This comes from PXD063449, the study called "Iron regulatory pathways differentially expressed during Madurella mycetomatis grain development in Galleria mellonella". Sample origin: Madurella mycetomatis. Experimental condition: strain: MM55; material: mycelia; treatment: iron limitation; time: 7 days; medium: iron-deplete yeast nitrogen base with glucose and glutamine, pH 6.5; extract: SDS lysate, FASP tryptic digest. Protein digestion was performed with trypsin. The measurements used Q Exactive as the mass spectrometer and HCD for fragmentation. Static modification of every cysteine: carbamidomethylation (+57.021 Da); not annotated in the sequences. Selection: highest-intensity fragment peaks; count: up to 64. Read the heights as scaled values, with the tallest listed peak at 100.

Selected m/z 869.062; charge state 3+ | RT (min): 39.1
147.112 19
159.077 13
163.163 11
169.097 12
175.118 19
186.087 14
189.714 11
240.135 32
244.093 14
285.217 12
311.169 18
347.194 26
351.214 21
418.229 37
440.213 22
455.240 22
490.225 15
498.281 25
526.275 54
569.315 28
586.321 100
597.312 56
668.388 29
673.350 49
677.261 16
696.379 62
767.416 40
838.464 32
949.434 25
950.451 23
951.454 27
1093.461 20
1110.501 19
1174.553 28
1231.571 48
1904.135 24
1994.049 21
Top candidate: AGIHFAVAAGNDNADACNYSPAAAEK
Conf.: fairly confident
Modified residues: only the fixed ones
Formula: C110H165N33O39S
Monoisotopic mass: 2604.1663 Da
Bond coverage: 12 of 25
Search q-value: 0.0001
From protein: Subtilisin-like proteinase Spm1 (MMYC01_210259, A0A175VPR3)
Location: 313-338
Organism: Madurella mycetomatis
Neutral mass: 2604.164 Da
Order not shown by the fragments: A1-F5, G10-A16, N18-Y19, P21-A22, A24-E25
Identified fragments: y1 147.11, y3 347.19, y4 418.23, y6 586.32, y7 673.35, y9 950.45, y10 1110.50, b5 526.28, b6 597.31, b7 696.38, b8 767.42, b9 838.46, y10-NH3 1093.46, a5 498.28, a6 569.32, a7 668.39, internal PA 169.10, internal NA 186.09, internal PAA 240.14, internal PAAA 311.17, internal PAAAE 440.21, internal GIHF 455.24, y9 iso1 951.45